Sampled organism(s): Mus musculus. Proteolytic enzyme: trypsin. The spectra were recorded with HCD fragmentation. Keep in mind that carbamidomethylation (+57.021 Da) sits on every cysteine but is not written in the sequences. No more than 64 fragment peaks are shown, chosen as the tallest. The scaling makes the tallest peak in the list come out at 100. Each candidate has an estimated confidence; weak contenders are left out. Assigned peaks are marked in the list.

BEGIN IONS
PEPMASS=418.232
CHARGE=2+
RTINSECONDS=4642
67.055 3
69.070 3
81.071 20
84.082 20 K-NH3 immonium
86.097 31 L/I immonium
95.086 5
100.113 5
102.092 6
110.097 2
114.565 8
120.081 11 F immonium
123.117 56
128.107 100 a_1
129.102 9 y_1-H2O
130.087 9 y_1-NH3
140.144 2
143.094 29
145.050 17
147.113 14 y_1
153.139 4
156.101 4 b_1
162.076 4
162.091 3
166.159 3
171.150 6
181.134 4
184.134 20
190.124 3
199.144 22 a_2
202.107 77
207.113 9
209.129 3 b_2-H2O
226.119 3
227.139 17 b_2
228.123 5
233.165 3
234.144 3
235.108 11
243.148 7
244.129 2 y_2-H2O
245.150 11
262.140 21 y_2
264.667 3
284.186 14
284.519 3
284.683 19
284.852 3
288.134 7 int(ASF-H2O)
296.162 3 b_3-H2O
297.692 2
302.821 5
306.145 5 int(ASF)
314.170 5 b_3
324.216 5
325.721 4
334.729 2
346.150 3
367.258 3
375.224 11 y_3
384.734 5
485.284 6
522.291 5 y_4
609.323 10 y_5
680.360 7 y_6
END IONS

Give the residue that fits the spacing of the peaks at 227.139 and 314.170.
The gap comes to 87.031. The residue that fits is serine (S), residue mass 87.032.

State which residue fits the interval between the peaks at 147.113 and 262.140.
A residue mass of 115.027, that of aspartate (D), matches the observed gap of 115.027.

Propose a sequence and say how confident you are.
(+42.01)-IASFLDK
P(correct): 90%

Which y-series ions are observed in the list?
y1, y2, y3, y4, y5 and y6.